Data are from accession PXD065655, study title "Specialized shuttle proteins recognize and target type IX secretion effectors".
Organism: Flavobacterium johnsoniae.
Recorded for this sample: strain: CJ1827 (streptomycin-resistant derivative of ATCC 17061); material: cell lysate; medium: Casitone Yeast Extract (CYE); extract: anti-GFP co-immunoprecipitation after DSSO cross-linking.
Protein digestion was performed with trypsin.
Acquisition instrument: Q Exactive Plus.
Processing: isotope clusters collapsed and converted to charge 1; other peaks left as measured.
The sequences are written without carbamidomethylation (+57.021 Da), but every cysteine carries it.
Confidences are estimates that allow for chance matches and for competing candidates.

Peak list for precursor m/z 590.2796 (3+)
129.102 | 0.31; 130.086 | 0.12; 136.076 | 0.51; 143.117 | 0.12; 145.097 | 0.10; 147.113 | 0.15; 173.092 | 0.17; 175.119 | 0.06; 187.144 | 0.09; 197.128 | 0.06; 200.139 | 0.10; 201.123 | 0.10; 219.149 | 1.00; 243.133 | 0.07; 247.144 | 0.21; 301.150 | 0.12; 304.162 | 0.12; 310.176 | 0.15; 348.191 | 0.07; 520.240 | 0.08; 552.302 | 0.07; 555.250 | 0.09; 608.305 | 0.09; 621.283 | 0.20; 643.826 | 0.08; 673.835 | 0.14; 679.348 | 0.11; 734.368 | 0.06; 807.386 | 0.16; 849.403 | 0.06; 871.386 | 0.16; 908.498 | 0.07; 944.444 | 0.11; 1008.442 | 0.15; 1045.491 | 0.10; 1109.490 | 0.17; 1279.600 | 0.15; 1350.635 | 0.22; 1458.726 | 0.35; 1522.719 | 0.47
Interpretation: AENIESLYDITTDER
ID confidence: 99%
Mods: none
Formula: C74H117N19O31
Mass error: +0.4 ppm
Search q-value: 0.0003
Species: Flavobacterium johnsoniae
Neutral mass: 1767.817 Da
Matched peaks: imm(Y) at 136.076; a2 at 173.092; y1 at 175.119; y2 at 304.162; y4 at 520.240; y5 at 621.283; y6 at 734.368; y7 at 849.403; b12 at 1350.635